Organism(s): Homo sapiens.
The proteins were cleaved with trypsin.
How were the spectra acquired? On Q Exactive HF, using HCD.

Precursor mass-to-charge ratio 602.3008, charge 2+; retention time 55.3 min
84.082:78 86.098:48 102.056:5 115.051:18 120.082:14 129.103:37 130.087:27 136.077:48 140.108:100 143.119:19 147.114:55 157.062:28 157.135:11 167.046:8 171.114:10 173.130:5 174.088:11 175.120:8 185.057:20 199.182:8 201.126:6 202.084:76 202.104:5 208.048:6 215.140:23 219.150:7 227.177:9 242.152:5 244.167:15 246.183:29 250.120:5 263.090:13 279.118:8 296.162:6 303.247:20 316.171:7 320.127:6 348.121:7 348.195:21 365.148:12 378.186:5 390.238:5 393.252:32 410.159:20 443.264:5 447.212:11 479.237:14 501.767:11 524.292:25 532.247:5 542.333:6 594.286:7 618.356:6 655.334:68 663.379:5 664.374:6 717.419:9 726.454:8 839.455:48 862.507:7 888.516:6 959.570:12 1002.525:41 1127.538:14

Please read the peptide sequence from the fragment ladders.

The neutral mass calculated from the precursor m/z 602.3008 and charge 2+ is 1202.587 Da.

y series, reading in from the C-terminus, initial value water plus a proton (19.018):
y1 147.114: +128.096 = K
y2 246.183: +99.069 = V
y3 393.252: +147.069 = F
y4 524.292: +131.040 = M
y5 655.334: +131.042 = M
y? 839.455: +184.121 = maybe A + L/I; order not shown
y? 1002.525: +163.070 = Y
Whole peptide (MH+) minus the last y ion: 201.07 = maybe N + S; order not shown

b fragments, read from the N-terminus, starting with one proton (1.007):
b2 202.084: +201.077 = maybe N + S; order not shown
b3 365.148: +163.064 = Y

From these steps alone: [201.077]Y[184.121]MMFVK.

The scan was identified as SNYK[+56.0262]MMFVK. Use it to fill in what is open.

- SN: calculated 201.075, observed 201.077
- K[+56.0262]: calculated 184.121, observed 184.121
Whole peptide: calculated 1202.583 Da, measured 1202.587.

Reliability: fairly high
Identified fragments: 84.082: imm K-NH3; 120.082: imm F; 129.103: y1-H2O; 130.087: y1-NH3; 136.077: imm Y; 147.114: y1; 174.088: a2; 185.057: b2-NH3; 202.084: b2; 246.183: y2; 263.090: int MM; 279.118: int MF; 316.171: int K[+56.0262]M; 348.121: b3-NH3; 348.195: int YK[+56.0262]; 365.148: b3; 378.186: int MFV; 393.252: y3; 410.159: int MMF; 447.212: int K[+56.0262]MM; 479.237: int YK[+56.0262]M; 501.767: y7++; 524.292: y4; 532.247: b4-NH3; 594.286: int K[+56.0262]MMF; 655.334: y5; 839.455: y6; 1002.525: y7